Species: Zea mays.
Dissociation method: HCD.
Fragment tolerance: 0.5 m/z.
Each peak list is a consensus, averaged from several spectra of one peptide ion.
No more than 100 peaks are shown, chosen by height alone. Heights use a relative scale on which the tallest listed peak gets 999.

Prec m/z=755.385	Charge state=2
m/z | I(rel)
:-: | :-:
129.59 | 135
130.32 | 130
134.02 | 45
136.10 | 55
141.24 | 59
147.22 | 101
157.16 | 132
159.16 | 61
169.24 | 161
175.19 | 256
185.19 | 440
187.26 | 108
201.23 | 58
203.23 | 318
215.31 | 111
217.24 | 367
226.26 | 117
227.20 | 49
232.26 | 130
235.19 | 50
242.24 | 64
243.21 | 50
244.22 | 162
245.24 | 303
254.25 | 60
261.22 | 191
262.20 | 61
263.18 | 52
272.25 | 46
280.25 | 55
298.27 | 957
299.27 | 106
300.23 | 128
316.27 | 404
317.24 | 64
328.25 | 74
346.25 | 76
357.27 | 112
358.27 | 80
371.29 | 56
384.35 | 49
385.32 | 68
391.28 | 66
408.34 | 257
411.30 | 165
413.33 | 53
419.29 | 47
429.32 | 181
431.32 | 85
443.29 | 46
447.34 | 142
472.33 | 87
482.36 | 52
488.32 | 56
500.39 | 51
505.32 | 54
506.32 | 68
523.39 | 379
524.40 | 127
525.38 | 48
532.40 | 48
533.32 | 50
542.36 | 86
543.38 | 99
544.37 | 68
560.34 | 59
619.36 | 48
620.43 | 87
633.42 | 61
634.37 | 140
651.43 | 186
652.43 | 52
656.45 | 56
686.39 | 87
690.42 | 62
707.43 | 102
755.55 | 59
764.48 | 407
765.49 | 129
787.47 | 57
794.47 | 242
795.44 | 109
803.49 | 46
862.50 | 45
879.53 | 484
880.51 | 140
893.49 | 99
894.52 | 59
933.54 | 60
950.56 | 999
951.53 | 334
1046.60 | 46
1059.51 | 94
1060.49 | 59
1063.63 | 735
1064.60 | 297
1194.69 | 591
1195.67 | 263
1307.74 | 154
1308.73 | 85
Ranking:
1. TTIMLADLQDFNK: 0.99
Order not fixed by the main ion series: none
Explained peaks:
- y1, 147.22
- y2, 261.22
- y3, 408.34
- y4, 523.39
- y5, 651.43
- y6, 764.48
- y7, 879.53
- y8, 950.56
- y9, 1063.63
- y10, 1194.69
- y11, 1307.74
- b2, 203.23
- b3, 316.27
- b4, 447.34
- b5, 560.34
- y2-NH3, 244.22
- y3-NH3, 391.28
- y4-H2O, 505.32
- y4-NH3, 506.32
- y5-H2O, 633.42
- y5-NH3, 634.37
- y7-NH3, 862.50
- y7-H2O(2+), 431.32
- y8-NH3, 933.54
- y9-NH3, 1046.60
- b2-H2O, 185.19
- b3-H2O, 298.27
- b4-H2O, 429.32
- b5-H2O, 542.36
- b5-NH3, 543.38
- a2, 175.19
- a4, 419.29
- y4+i, 524.40
- y5+i, 652.43
- y6+i, 765.49
- y7+i, 880.51
- y8+i, 951.53
- y9+i, 1064.60
- y10+i, 1195.67
- y11+i, 1308.73